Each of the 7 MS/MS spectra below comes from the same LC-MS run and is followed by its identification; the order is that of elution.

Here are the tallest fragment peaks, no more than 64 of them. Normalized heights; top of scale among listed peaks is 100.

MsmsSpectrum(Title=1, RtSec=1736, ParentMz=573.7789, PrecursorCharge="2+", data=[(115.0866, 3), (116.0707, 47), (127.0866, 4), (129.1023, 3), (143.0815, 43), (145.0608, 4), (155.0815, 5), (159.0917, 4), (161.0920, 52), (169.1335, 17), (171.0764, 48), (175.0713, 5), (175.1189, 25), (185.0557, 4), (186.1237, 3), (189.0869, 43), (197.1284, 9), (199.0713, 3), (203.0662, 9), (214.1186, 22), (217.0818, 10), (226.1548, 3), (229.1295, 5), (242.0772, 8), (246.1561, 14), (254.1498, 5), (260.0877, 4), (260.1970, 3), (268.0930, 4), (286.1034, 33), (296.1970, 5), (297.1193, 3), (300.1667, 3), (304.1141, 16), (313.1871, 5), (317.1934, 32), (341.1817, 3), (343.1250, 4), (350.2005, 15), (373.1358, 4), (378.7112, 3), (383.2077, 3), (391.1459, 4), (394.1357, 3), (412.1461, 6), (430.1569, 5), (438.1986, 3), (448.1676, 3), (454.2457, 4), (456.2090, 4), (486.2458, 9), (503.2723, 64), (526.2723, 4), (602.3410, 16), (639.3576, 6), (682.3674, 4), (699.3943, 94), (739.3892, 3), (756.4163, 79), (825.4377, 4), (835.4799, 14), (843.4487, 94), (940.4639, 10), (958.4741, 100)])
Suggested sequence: STDSGPVWAAR
Confidence: confident
Competing matches: none
Mods: none
Mass error: -2.9 ppm
Share of listed intensity explained: 87%
Organism: Homo sapiens
Fragment ions:
- 115.0866: AA-CO internal
- 127.0866: GP-CO internal
- 143.0815: AA internal
- 145.0608: SG internal
- 155.0815: GP internal
- 159.0917: imm(W)
- 161.0920: a2
- 169.1335: PV-CO internal
- 171.0764: b2-H2O
- 175.0713: DS-CO internal
- 175.1189: y1
- 185.0557: DS-H2O internal
- 189.0869: b2
- 197.1284: PV internal
- 199.0713: TD-H2O internal
- 203.0662: DS internal
- 217.0818: TD internal
- 229.1295: y2-NH3
- 242.0772: DSG-H2O internal
- 246.1561: y2
- 254.1498: GPV internal
- 260.0877: DSG internal
- 286.1034: b3-H2O
- 300.1667: y3-NH3
- 304.1141: b3
- 317.1934: y3
- 341.1817: SGPV internal
- 350.2005: y6(2+)
- 373.1358: b4-H2O
- 378.7112: y7(2+)
- 383.2077: PVW internal
- 391.1459: b4
- 430.1569: b5-H2O
- 448.1676: b5
- 454.2457: PVWA internal
- 486.2458: y4-NH3
- 503.2723: y4
- 602.3410: y5
- 682.3674: y6-NH3
- 699.3943: y6
- 739.3892: y7-NH3
- 756.4163: y7
- 825.4377: y8-H2O
- 843.4487: y8
- 940.4639: y9-H2O
- 958.4741: y9

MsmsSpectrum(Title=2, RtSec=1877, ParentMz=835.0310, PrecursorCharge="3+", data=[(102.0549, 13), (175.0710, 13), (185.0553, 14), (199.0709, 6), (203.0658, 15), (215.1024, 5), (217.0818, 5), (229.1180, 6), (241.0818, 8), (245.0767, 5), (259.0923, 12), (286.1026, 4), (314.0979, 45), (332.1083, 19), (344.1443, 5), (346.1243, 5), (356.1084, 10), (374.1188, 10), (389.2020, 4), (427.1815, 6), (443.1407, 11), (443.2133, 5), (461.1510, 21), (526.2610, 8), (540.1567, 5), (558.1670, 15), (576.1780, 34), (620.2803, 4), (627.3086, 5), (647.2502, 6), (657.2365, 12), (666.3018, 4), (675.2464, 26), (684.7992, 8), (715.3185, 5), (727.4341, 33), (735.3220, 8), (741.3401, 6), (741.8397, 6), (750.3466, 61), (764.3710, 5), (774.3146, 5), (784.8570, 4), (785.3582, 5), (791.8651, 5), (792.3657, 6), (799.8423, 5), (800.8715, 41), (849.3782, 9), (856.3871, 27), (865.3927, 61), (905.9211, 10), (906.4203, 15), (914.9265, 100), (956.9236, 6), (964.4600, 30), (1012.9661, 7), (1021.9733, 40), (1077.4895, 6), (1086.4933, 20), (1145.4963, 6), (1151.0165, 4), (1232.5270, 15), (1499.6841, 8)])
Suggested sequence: DSEEDVVETPAVSHDEHTHQEI
Confidence: confident
Competing matches: none
Mods: none
Mass error: -2.8 ppm
Share of listed intensity explained: 89%
Organism: Homo sapiens
Fragment ions:
- 102.0549: imm(E)
- 175.0710: a2
- 185.0553: b2-H2O
- 199.0709: SE-H2O internal
- 203.0658: b2
- 215.1024: DV internal
- 217.0818: SE internal
- 229.1180: VE internal
- 241.0818: EE-H2O internal
- 245.0767: ED internal
- 259.0923: EE internal
- 314.0979: b3-H2O
- 332.1083: b3
- 344.1443: EDV internal
- 346.1243: SEE internal
- 356.1084: EED-H2O internal
- 374.1188: EED internal
- 389.2020: y3
- 443.1407: b4-H2O
- 443.2133: EDVV internal
- 461.1510: b4
- 526.2610: y4
- 558.1670: b5-H2O
- 576.1780: b5
- 627.3086: y5
- 647.2502: a6
- 657.2365: b6-H2O
- 666.3018: y11(2+)
- 675.2464: b6
- 741.3401: y13-H2O(2+)
- 741.8397: y13-NH3(2+)
- 750.3466: y13(2+)
- 764.3710: y6
- 774.3146: b7
- 791.8651: y14-H2O(2+)
- 792.3657: y14-H2O(2+) 13C
- 800.8715: y14(2+)
- 856.3871: y15-H2O(2+)
- 865.3927: y15(2+)
- 905.9211: y16-H2O(2+)
- 906.4203: y16-NH3(2+)
- 914.9265: y16(2+)
- 964.4600: y17(2+)
- 1012.9661: y18-H2O(2+)
- 1021.9733: y18(2+)
- 1077.4895: y19-H2O(2+)
- 1086.4933: y19(2+)
- 1145.4963: y9
- 1151.0165: y20(2+)
- 1232.5270: y10
- 1499.6841: y13

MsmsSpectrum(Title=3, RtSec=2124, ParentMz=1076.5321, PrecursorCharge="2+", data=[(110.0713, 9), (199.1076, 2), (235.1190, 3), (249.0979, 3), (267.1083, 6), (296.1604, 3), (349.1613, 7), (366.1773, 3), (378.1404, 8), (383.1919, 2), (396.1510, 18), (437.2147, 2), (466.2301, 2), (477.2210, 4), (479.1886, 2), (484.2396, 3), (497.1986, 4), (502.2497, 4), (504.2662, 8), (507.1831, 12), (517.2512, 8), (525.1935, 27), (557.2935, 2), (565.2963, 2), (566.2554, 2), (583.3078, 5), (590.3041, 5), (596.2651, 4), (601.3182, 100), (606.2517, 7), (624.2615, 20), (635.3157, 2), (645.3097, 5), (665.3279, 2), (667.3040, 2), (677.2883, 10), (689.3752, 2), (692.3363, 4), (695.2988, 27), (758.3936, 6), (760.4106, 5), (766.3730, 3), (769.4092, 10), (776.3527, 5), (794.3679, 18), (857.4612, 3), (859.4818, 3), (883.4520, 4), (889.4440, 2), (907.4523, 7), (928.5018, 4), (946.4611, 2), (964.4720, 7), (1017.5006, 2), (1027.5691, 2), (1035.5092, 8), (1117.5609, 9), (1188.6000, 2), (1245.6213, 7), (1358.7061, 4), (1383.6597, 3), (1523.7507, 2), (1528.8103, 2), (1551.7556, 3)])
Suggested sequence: EEHEVAVLGAPHNPAPPTSTV
Confidence: confident
Competing matches: none
Mods: none
Mass error: -4.6 ppm
Share of listed intensity explained: 89%
Organism: Homo sapiens
Fragment ions:
- 110.0713: imm(H)
- 199.1076: PT internal
- 235.1190: PH internal
- 249.0979: EH-H2O internal
- 267.1083: EH internal
- 296.1604: PPT internal
- 349.1613: PHN internal
- 366.1773: HEV internal
- 378.1404: b3-H2O
- 383.1919: PPTS internal
- 396.1510: b3
- 437.2147: HEVA internal
- 484.2396: PPTST internal
- 497.1986: a4
- 502.2497: y10-NH3(2+)
- 504.2662: y5
- 507.1831: b4-H2O
- 517.2512: PHNPA internal
- 525.1935: b4
- 583.3078: y6-H2O
- 596.2651: a5
- 601.3182: y6
- 606.2517: b5-H2O
- 624.2615: b5
- 635.3157: b12(2+)
- 667.3040: a6
- 677.2883: b6-H2O
- 692.3363: b13(2+)
- 695.2988: b6
- 766.3730: a7
- 769.4092: y8
- 776.3527: b7-H2O
- 794.3679: b7
- 883.4520: y9
- 889.4440: b8-H2O
- 907.4523: b8
- 946.4611: b9-H2O
- 964.4720: b9
- 1017.5006: b10-H2O
- 1035.5092: b10
- 1117.5609: y11
- 1188.6000: y12
- 1245.6213: y13
- 1358.7061: y14
- 1383.6597: b13
- 1523.7507: a15
- 1528.8103: y16
- 1551.7556: b15

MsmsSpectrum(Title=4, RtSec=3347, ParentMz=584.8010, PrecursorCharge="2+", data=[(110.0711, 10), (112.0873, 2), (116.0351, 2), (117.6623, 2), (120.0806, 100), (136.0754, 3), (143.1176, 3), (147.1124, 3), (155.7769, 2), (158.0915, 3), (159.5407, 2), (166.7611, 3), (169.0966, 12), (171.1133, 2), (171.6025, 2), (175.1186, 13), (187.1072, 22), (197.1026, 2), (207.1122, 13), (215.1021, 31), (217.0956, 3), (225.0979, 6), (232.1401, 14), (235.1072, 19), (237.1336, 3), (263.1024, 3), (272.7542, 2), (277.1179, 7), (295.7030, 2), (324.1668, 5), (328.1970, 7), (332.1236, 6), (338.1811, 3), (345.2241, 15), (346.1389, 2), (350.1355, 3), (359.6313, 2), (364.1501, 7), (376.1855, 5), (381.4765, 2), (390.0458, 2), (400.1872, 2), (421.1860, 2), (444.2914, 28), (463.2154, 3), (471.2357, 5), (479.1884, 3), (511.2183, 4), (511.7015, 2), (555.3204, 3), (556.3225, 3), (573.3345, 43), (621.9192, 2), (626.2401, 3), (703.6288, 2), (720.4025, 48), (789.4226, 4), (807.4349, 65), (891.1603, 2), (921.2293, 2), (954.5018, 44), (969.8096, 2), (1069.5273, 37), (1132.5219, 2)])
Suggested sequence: VDFSFEVIGR
Confidence: confident
Competing matches: none
Mods: none
Mass error: -4.3 ppm
Share of listed intensity explained: 85%
Fragment ions:
- 112.0873: imm(R-NH3)
- 120.0806: imm(F)
- 143.1176: IG-CO internal
- 158.0915: y1-NH3
- 171.1133: IG internal
- 175.1186: y1
- 187.1072: a2
- 207.1122: FS-CO internal
- 215.1021: b2
- 217.0956: FS-H2O internal
- 232.1401: y2
- 235.1072: FS internal
- 263.1024: DF internal
- 277.1179: FE internal
- 328.1970: y3-NH3
- 332.1236: DFS-H2O internal
- 345.2241: y3
- 346.1389: SFE-H2O internal
- 350.1355: DFS internal
- 364.1501: SFE internal
- 376.1855: FEV internal
- 444.2914: y4
- 463.2154: SFEV internal
- 511.2183: FSFE internal
- 555.3204: y5-H2O
- 573.3345: y5
- 720.4025: y6
- 789.4226: y7-H2O
- 807.4349: y7
- 954.5018: y8
- 1069.5273: y9

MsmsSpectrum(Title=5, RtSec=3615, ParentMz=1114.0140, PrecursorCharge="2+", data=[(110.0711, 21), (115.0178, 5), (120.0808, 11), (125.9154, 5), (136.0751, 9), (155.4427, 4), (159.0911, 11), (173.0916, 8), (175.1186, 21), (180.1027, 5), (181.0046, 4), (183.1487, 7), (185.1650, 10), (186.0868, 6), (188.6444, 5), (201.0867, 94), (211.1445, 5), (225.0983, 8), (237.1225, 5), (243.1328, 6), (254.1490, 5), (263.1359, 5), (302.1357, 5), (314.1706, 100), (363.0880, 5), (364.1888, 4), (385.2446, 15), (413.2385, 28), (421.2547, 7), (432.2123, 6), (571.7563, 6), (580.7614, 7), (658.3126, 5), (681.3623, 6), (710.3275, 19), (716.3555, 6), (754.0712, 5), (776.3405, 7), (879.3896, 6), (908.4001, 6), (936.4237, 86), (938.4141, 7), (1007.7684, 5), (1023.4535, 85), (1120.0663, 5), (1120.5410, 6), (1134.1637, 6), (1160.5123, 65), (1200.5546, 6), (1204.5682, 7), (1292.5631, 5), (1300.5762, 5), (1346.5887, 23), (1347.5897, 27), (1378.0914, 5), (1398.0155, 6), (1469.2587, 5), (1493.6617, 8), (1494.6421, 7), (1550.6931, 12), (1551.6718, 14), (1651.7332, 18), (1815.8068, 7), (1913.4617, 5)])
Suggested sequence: AELVYTGFWHSPEC[Carbamidomethyl]EFVR
Confidence: confident
Competing matches: none
Mods: carbamidomethylation on C14
Mass error: -3.1 ppm
Share of listed intensity explained: 77%
Organism: Homo sapiens
Fragment ions:
- 110.0711: imm(H)
- 120.0808: imm(F)
- 136.0751: imm(Y)
- 159.0911: imm(W)
- 173.0916: a2
- 175.1186: y1
- 201.0867: b2
- 225.0983: HS internal
- 243.1328: EL internal
- 314.1706: b3
- 364.1888: VYT internal
- 385.2446: a4
- 413.2385: b4
- 421.2547: y3
- 571.7563: y9-H2O(2+)
- 580.7614: y9(2+)
- 710.3275: y5
- 716.3555: b7-H2O
- 936.4237: y7
- 1023.4535: y8
- 1160.5123: y9
- 1204.5682: b10
- 1346.5887: y10
- 1347.5897: y10 13C
- 1493.6617: y11
- 1550.6931: y12
- 1651.7332: y13

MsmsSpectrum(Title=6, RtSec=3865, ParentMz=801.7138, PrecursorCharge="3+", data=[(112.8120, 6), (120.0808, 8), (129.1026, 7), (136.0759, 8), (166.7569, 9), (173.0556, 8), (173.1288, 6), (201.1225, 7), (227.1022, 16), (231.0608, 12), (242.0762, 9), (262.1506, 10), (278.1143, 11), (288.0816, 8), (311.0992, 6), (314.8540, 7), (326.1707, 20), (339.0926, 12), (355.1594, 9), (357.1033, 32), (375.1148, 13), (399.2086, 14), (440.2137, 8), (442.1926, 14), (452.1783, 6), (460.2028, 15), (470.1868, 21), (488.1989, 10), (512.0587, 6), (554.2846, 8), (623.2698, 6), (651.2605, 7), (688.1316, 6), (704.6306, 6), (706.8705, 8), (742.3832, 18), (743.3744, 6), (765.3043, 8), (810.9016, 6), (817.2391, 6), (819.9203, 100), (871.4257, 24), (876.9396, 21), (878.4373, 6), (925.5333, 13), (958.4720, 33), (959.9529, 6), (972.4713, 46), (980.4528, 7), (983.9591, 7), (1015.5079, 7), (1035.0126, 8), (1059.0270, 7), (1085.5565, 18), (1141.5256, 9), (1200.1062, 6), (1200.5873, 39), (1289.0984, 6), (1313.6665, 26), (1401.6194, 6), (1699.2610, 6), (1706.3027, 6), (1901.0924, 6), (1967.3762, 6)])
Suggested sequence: DN[Deamidated]GSIYNPEVLDITEETLHSR
Confidence: confident
Competing matches: none
Mods: deamidation on N2
Mass error: -1.7 ppm
Share of listed intensity explained: 71%
Organism: Homo sapiens
Fragment ions:
- 136.0759: imm(Y)
- 173.0556: N[Deamidated]G internal
- 173.1288: SI-CO internal
- 201.1225: SI internal
- 227.1022: PE internal
- 231.0608: b2
- 262.1506: y2
- 278.1143: YN internal
- 288.0816: b3
- 326.1707: PEV internal
- 357.1033: b4-H2O
- 375.1148: b4
- 399.2086: y3
- 440.2137: NPEV internal
- 460.2028: a5
- 470.1868: b5-H2O
- 488.1989: b5
- 554.2846: PEVLD internal
- 623.2698: a6
- 651.2605: b6
- 706.8705: y12(2+)
- 742.3832: y6
- 765.3043: b7
- 819.9203: y14(2+)
- 871.4257: y7
- 876.9396: y15(2+)
- 958.4720: y16(2+)
- 972.4713: y8
- 1085.5565: y9
- 1200.5873: y10
- 1313.6665: y11

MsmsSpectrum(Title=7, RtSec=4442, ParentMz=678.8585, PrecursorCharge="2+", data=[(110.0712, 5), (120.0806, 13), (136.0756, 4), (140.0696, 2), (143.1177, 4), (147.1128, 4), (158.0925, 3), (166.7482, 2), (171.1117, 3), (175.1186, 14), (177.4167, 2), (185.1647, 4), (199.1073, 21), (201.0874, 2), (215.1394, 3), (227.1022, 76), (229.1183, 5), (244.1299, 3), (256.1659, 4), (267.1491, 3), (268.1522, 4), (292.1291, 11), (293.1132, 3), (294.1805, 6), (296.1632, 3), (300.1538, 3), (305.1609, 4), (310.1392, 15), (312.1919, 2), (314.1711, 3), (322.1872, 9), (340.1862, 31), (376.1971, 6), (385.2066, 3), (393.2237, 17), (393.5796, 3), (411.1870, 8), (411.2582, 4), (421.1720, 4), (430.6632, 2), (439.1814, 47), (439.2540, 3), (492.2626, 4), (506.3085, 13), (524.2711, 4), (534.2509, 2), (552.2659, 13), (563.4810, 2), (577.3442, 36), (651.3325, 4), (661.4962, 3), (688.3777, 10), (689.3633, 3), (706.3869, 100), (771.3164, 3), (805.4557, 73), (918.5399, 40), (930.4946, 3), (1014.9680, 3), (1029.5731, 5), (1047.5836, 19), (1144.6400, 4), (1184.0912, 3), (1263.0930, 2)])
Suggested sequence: [Gln->pyro-Glu]-QTPELVEALAFR
Confidence: confident
Competing matches: none
Mods: cyclisation to pyroglutamate on the N-terminus
Mass error: -4.5 ppm
Share of listed intensity explained: 88%
Organism: Homo sapiens
Fragment ions:
- 120.0806: imm(F)
- 158.0925: y1-NH3
- 171.1117: TP-CO internal
- 175.1186: y1
- 199.1073: TP internal
- 201.0874: EA internal
- 227.1022: PE internal
- 229.1183: VE internal
- 256.1659: ALA internal
- 292.1291: b3-H2O
- 293.1132: b3-NH3
- 300.1538: VEA internal
- 305.1609: y2-NH3
- 310.1392: b3
- 314.1711: EAL internal
- 322.1872: y2
- 340.1862: PEL internal
- 376.1971: y3-NH3
- 385.2066: EALA internal
- 393.2237: y3
- 411.1870: a4
- 421.1720: b4-H2O
- 439.1814: b4
- 439.2540: PELV internal
- 506.3085: y4
- 524.2711: a5
- 534.2509: b5-H2O
- 552.2659: b5
- 577.3442: y5
- 651.3325: b6
- 688.3777: y6-H2O
- 689.3633: y6-NH3
- 706.3869: y6
- 805.4557: y7
- 918.5399: y8
- 1029.5731: y9-H2O
- 1047.5836: y9
- 1144.6400: y10

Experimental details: The sample was obtained from Homo sapiens. Conditions of this sample: clinical group: histologically normal; time: adult; material: liver; extract: basic reversed-phase peptide fractionation; method: basic reversed-phase fractionation, LTQ Orbitrap Velos; fraction: 19. MS2 fragmentation method: HCD.